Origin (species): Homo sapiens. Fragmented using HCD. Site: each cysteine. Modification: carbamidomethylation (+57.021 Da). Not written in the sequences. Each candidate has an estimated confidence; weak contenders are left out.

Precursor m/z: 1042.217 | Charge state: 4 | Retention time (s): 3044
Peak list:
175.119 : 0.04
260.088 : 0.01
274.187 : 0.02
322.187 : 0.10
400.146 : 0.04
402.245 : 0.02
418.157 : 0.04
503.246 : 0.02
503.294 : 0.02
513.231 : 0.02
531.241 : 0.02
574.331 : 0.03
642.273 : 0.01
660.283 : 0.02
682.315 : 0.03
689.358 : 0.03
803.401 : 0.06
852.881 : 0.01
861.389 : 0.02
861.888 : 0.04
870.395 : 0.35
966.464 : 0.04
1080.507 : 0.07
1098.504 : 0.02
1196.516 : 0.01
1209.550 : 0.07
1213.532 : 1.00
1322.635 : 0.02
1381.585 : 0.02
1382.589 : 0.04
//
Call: (+42.01)-GSRDFPAVPYSGWDFNDGKCKTGSGDIENYNDATQVR
P(correct): 90%
Modified residues: acetylation on the N-terminus
Theoretical neutral mass: 4164.8508 Da
Bond coverage: 12 of 36
Order not shown by the fragments: G1-K21, T22-D26
Peak assignments: 175.119 y1, 260.088 internal-SGD, 274.187 y2, 402.245 y3, 503.294 y4, 574.331 y5, 689.358 y6, 803.401 y7, 861.389 y16-H2O 2+, 861.888 y16-NH3 2+, 870.395 y16 2+, 966.464 y8, 1080.507 y9, 1098.504 y20-NH3 2+, 1209.550 y10, 1322.635 y11